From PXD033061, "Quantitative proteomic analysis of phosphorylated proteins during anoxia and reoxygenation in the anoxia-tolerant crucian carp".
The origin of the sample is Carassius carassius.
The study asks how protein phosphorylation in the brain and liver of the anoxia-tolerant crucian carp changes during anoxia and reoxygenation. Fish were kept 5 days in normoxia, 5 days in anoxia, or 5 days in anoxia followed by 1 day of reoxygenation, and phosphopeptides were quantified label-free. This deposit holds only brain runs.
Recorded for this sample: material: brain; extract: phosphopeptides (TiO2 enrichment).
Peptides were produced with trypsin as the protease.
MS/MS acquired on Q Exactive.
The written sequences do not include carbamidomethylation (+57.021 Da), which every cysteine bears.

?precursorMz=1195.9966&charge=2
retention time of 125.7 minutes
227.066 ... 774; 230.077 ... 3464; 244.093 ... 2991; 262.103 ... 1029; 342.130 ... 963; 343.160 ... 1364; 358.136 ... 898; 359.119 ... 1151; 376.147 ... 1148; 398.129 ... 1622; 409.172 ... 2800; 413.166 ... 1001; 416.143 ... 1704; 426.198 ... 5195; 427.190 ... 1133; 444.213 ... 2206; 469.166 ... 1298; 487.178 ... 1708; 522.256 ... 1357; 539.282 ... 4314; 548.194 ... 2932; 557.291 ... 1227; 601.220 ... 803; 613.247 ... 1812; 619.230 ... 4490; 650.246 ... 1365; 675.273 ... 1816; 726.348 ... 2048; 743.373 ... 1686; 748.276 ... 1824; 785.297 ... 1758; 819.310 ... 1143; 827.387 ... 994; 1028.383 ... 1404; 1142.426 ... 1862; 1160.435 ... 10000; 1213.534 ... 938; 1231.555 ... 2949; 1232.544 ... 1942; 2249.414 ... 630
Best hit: DNLTLWTSDNAPDEAEAGDGGEN
P(correct): 99%
Modifications: none
Calculated mass: 2389.9782 Da
Mass error: +0.2 ppm
Bonds covered: 12 of 22
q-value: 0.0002
From protein: 14-3-3 protein zeta-like (LOC113117373, A0A6P6R7I9)
Neutral mass: 2389.979 Da
Order not shown by the fragments: D1-N2, T7-A11, P12-E14, G18-D19, E22-N23
Labelled peaks:
227.066 ... 774 = ?; 230.077 ... 3464 = b(2); 244.093 ... 2991 = y(2)-18; 262.103 ... 1029 = y(2); 342.130 ... 963 = int PDE; 343.160 ... 1364 = b(3); 358.136 ... 898 = y(4)-18; 359.119 ... 1151 = y(4)-17; 376.147 ... 1148 = y(4); 398.129 ... 1622 = ?; 409.172 ... 2800 = ?; 413.166 ... 1001 = int APDE; 416.143 ... 1704 = ?; 426.198 ... 5195 = b(4)-18; 427.190 ... 1133 = ?; 444.213 ... 2206 = b(4); 469.166 ... 1298 = ?; 487.178 ... 1708 = ?; 522.256 ... 1357 = ?; 539.282 ... 4314 = b(5)-18; 548.194 ... 2932 = y(6); 557.291 ... 1227 = b(5); 601.220 ... 803 = y(7)-18; 613.247 ... 1812 = int PDEAEA; 619.230 ... 4490 = y(7); 650.246 ... 1365 = ?; 675.273 ... 1816 = ?; 726.348 ... 2048 = b(6)-17; 743.373 ... 1686 = b(6); 748.276 ... 1824 = y(8); 785.297 ... 1758 = ?; 819.310 ... 1143 = y(9); 827.387 ... 994 = b(7)-17; 1028.383 ... 1404 = ?; 1142.426 ... 1862 = y(12)-18; 1160.435 ... 10000 = y(12); 1213.534 ... 938 = ?; 1231.555 ... 2949 = b(11); 1232.544 ... 1942 = ?; 2249.414 ... 630 = ?